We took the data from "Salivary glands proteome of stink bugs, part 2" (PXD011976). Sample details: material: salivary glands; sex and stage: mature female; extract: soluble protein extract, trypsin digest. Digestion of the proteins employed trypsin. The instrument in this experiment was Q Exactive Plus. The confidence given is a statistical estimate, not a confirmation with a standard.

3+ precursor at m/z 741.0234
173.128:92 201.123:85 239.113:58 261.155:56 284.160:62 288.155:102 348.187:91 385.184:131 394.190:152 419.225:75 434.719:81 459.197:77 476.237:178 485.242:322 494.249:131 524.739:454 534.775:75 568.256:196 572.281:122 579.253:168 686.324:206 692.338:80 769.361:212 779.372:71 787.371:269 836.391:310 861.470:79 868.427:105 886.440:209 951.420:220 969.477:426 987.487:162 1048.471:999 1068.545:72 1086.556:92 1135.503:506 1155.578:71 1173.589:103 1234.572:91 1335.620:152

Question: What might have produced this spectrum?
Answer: HTGYLNTVTVSPDGSLC(+57.02)ASGGK (99%)

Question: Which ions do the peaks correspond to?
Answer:
| m/z | ion |
|---|---|
| 173.128 | TV-28 internal |
| 201.123 | TV internal |
| 239.113 | b(2) |
| 261.155 | y(3) |
| 284.160 | VSP internal |
| 288.155 | TVS internal |
| 348.187 | y(4) |
| 385.184 | b(7)-18^2 |
| 394.190 | b(7)^2 |
| 419.225 | y(5) |
| 434.719 | b(8)-18^2 |
| 459.197 | b(4) |
| 485.242 | b(9)-18^2 |
| 494.249 | b(9)^2 |
| 524.739 | y(11)^2 |
| 534.775 | b(10)-18^2 |
| 568.256 | y(12)^2 |
| 572.281 | b(5) |
| 579.253 | y(6) |
| 686.324 | b(6) |
| 692.338 | y(7) |
| 769.361 | b(7)-18 |
| 779.372 | y(8) |
| 787.371 | b(7) |
| 836.391 | y(9) |
| 868.427 | b(8)-18 |
| 886.440 | b(8) |
| 951.420 | y(10) |
| 969.477 | b(9)-18 |
| 987.487 | b(9) |
| 1048.471 | y(11) |
| 1068.545 | b(10)-18 |
| 1086.556 | b(10) |
| 1135.503 | y(12) |
| 1155.578 | b(11)-18 |
| 1173.589 | b(11) |
| 1234.572 | y(13) |
| 1335.620 | y(14) |

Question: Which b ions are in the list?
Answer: b2, b4, b5, b6, b7, b8, b9, b10 and b11.

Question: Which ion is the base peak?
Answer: The ion observed at m/z 1048.471 is y(11). It represents the last 11 residues (PDGSLCASGGK), charge 1+.

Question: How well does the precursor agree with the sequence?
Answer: The theoretical value, m/z 741.0233, yields a relative error of +0.1 ppm.

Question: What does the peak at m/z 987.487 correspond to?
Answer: m/z 987.487 is identified as b(9), representing the first 9 residues (HTGYLNTVT), charge 1+.